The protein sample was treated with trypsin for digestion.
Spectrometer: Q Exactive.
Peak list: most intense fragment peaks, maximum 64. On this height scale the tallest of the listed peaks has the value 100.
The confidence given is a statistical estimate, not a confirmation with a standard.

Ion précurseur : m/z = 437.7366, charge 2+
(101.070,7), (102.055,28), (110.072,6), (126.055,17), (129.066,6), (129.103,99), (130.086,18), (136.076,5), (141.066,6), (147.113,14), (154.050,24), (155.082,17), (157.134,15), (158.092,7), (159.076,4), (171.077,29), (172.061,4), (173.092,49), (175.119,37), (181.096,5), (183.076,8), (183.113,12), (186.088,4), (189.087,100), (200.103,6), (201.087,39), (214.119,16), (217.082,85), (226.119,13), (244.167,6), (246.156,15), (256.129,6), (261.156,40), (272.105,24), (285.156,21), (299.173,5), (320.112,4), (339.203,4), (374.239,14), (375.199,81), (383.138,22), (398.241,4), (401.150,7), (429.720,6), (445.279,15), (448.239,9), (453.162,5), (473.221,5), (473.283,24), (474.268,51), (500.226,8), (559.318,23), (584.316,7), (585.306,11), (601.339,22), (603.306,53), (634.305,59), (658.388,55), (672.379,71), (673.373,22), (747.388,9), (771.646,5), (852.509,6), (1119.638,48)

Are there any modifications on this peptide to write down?
None.

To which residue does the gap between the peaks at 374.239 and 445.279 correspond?
A residue mass of 71.037, that of alanine (A), matches the observed gap of 71.040.

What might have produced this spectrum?
SEVNALNK (0.99)

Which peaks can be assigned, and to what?
102.055 imm E
129.103 y1-H2O
130.086 y1-NH3
147.113 y1
189.087 a2
217.082 b2
261.156 y2
285.156 internal VNA
299.173 internal NAL
374.239 y3
398.241 internal VNAL
445.279 y4
559.318 y5
658.388 y6

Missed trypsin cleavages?
Zero.

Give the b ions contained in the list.
b2.

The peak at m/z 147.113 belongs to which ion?
m/z: 147.113 | Ion: y1 | Description: the last residue (K), charge 1+

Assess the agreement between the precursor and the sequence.
Computed m/z 437.7351, giving +3.5 ppm error.